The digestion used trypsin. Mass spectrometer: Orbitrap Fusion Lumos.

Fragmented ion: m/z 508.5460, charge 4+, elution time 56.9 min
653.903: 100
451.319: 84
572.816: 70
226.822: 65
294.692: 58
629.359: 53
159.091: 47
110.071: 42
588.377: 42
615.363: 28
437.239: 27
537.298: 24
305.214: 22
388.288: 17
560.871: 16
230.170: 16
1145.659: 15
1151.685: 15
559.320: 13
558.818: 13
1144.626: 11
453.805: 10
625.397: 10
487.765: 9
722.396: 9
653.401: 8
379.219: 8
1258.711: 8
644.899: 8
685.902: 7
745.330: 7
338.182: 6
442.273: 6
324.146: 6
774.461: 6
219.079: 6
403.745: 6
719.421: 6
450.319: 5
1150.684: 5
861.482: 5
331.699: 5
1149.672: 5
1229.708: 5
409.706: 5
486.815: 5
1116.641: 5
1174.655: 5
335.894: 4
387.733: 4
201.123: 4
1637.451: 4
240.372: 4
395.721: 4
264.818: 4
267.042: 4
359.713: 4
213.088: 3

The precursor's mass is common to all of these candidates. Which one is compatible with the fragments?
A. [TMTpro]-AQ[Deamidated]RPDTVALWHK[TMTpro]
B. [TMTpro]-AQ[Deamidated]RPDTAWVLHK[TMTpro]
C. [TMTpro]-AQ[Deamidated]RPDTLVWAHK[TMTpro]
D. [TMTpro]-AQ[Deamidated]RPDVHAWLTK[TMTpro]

A
The matched b and y ions number 12 for A, 7 for B, 7 for C and 3 for D.

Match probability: 95%
Assigned peaks: imm. H (110.071); imm. W (159.091); TV internal (201.123); PD internal (213.088); y_2++ (294.692); tag ion (305.214); WH internal (324.146); y_3-NH3++ (379.219); y_3++ (387.733); b_5++ (437.239); y_1+ (451.319); b_6++ (487.765); b_7++ (537.298); b_8++ (572.816); y_2+ (588.377); b_9++ (629.359); b_10++ (722.396); y_3+ (774.461); b_8+ (1144.626)